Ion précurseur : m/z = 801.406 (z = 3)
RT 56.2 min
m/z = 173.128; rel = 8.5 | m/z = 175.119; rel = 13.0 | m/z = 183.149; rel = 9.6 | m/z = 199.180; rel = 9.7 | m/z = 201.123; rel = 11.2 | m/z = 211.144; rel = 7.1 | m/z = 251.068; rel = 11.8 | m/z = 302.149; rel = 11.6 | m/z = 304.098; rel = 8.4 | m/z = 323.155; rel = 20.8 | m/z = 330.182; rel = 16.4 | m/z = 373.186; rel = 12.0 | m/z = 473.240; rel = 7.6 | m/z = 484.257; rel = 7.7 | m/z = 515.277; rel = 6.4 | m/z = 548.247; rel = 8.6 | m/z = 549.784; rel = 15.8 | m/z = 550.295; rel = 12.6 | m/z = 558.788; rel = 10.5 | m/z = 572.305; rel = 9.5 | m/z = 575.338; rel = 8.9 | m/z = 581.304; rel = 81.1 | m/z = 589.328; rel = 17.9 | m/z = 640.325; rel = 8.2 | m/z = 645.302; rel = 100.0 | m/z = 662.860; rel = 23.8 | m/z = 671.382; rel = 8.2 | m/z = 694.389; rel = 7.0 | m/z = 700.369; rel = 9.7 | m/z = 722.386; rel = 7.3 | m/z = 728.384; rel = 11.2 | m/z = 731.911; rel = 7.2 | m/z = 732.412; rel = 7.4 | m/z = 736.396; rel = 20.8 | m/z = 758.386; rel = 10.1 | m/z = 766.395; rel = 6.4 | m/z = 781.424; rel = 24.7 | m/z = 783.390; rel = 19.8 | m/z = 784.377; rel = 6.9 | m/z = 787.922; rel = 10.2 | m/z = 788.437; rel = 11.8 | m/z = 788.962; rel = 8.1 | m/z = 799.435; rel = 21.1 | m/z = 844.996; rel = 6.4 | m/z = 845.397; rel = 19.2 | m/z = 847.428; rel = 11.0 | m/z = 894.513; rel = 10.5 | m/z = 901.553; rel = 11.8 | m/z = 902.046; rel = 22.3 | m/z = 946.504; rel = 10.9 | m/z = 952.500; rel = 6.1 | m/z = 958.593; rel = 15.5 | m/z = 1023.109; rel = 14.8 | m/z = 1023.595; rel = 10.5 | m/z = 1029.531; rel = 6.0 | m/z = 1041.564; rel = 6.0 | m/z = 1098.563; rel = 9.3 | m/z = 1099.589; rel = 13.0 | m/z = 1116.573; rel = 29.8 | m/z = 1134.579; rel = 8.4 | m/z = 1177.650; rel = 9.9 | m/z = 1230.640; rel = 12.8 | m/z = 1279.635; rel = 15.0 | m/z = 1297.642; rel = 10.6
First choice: VPFLDVQFTSYFLSLPPEM(+15.99)R
Confidence: firm
Molecular formula: C114H168N24O31S
Calculated mass: 2401.2028 Da
Share of listed intensity explained: 44%
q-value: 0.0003
Ions assigned:
175.119 y1
323.155 y5^2
473.240 int PFLD
548.247 y4
572.305 b5
581.304 y5-CH4SO
645.302 y5
671.382 b6
694.389 y6-CH4SO
700.369 int PFLDVQ
758.386 y6
781.424 b7-H2O
799.435 b7
946.504 b8
1029.531 b9-H2O
1116.573 b10-H2O
1134.579 b10
1279.635 b11-H2O
1297.642 b11

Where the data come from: The sample derives from Pocillopora acuta. Experimental condition: material: whole larvae (pool of 10); time: stage 4 settler. Protein cleavage by trypsin. MS2 spectra: HCD, acquired on Q Exactive HF.